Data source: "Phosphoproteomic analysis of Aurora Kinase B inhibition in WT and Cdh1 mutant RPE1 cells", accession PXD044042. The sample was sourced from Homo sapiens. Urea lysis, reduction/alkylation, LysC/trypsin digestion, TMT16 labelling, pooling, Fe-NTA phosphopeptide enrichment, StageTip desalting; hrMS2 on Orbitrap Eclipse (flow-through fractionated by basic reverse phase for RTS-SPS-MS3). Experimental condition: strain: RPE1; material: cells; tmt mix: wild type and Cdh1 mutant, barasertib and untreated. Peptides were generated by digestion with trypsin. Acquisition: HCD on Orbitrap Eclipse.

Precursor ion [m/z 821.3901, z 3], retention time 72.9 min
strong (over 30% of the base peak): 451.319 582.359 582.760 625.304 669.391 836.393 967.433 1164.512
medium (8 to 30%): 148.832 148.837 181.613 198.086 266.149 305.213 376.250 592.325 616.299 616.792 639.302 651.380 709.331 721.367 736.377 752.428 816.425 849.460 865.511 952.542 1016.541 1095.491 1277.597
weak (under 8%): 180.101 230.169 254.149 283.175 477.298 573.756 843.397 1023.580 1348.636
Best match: (+304.21)-ATDEDMQS(+79.97)LASLM(+15.99)SMK(+304.21)
ID confidence: 99%
Intensity explained: 66%; Cleavages seen: 12 of 15; From protein: EH domain-binding protein 1 (EHBP1, Q8NDI1); Protein positions: 164-179; Organism: Homo sapiens
Matched peaks: 305.21 = whole tag; 376.25 = b(1); 451.32 = y(1); 477.30 = b(2); 582.36 = y(2); 592.33 = b(3); 651.38 = y(3)-18; 669.39 = y(3); 721.37 = b(4); 752.43 = y(4)-64; 816.43 = y(4); 836.39 = b(5); 865.51 = y(5)-64; 952.54 = y(6)-64; 967.43 = b(6); 1016.54 = y(6); 1023.58 = y(7)-64; 1095.49 = b(7); 1164.51 = b(8)-98; 1277.60 = b(9)-98; 1348.64 = b(10)-98